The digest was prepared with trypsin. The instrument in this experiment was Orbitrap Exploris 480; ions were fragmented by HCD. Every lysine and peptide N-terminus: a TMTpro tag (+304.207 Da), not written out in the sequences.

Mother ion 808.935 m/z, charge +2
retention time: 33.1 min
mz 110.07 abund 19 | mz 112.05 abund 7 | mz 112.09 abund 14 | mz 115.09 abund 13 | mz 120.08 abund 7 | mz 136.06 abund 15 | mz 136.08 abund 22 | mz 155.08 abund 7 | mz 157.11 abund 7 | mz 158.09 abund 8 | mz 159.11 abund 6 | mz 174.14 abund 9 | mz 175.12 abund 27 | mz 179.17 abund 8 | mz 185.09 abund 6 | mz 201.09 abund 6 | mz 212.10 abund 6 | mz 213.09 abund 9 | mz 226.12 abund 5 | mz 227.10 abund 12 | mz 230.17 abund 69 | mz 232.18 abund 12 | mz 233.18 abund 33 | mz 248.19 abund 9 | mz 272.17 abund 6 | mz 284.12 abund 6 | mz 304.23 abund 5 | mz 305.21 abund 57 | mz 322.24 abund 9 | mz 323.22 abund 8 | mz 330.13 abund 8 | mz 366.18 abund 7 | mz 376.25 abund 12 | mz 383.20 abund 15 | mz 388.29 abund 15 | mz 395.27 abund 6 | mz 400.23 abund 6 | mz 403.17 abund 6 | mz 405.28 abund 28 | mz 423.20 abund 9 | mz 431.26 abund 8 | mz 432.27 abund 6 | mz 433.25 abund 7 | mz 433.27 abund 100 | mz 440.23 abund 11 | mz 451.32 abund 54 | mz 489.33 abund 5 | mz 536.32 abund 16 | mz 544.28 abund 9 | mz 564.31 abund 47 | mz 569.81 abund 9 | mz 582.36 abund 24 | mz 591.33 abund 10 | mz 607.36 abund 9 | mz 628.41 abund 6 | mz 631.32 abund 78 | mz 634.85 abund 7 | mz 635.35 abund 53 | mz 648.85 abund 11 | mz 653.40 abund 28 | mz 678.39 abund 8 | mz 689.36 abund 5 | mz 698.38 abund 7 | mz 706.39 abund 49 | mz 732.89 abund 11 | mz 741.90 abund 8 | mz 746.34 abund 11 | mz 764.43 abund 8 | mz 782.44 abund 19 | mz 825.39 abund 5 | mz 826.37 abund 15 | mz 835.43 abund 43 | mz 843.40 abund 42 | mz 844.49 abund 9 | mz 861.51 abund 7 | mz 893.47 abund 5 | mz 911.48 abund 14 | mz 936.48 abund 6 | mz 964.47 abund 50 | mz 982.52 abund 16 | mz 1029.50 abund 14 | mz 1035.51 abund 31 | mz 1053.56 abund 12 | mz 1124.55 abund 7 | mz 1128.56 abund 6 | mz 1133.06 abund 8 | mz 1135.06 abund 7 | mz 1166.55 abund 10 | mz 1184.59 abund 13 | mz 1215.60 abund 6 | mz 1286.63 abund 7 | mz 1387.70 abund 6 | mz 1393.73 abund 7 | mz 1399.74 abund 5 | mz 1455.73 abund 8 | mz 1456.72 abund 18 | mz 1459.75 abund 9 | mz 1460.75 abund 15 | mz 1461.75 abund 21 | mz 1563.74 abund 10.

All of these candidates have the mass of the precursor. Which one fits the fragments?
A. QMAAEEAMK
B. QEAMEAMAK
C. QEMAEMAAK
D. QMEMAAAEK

Candidate A. For the b and y ions, the match counts are 16 for A, 6 for B, 4 for C and 6 for D.

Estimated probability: 99%
Matched peaks: 451.32 y1, 582.36 y2, 653.40 y3, 782.44 y4, 911.48 y5, 982.52 y6, 1053.56 y7, 1184.59 y8, 433.27 b1, 564.31 b2, 635.35 b3, 706.39 b4, 835.43 b5, 964.47 b6, 1035.51 b7, 1166.55 b8, 764.43 y4-H2O, 893.47 y5-H2O, 689.36 b4-NH3, 405.28 a1, 536.32 a2, 607.36 a3, 678.39 a4, 936.48 a6, 201.09 internal-AE, 330.13 internal-AEE, 403.17 internal-MAAE, 305.21 cleaved tag